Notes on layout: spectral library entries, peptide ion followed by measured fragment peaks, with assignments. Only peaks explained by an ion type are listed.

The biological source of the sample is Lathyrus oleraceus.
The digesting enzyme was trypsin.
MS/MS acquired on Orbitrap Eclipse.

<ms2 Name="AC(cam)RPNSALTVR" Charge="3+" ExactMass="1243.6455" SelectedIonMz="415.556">
<mz_array>86.0962 158.0923 173.1285 175.1190 201.1235 212.1029 232.0752 257.1609 274.1877 317.1392 334.6508 335.1436 343.6563 358.2090 375.2356 388.1768 470.3091 471.2942 488.3200 498.2918 498.7843 507.2970 528.2361 559.3568 571.2774 578.3069 578.8000 587.3122 599.2727 646.3885 658.3103 668.2941 669.2824 686.3043 729.3481 740.3145 757.3412 760.4319 857.4833</mz_array>
<intensity_array>9.8 8.0 13.6 44.0 6.0 6.7 6.1 11.9 16.2 8.4 10.1 5.6 10.7 7.0 84.3 21.4 9.9 6.1 100.0 6.6 8.6 29.1 9.9 22.4 6.3 11.5 11.6 72.6 24.9 14.9 23.0 19.1 5.8 28.4 25.6 8.3 19.6 5.8 20.3</intensity_array>
<label>"Imm-L/I" "y1-NH3" "internal TV-CO" "y1" "internal TV" "internal PN" "b2" "y2-NH3" "y2" "internal C(cam)R" "b6-H2O++" "b6-NH3++" "b6++" "y3-NH3" "y3" "b3" "y4-H2O" "y4-NH3" "y4" "y9-H2O++" "y9-NH3++" "y9++" "internal C(cam)RPN" "y5" "a5" "y10-H2O++" "y10-NH3++" "y10++" "b5" "y6" "a6" "b6-H2O" "b6-NH3" "b6" "a7" "b7-NH3" "b7" "y7" "y8"</label>
</ms2>
Certainty: secure, 99%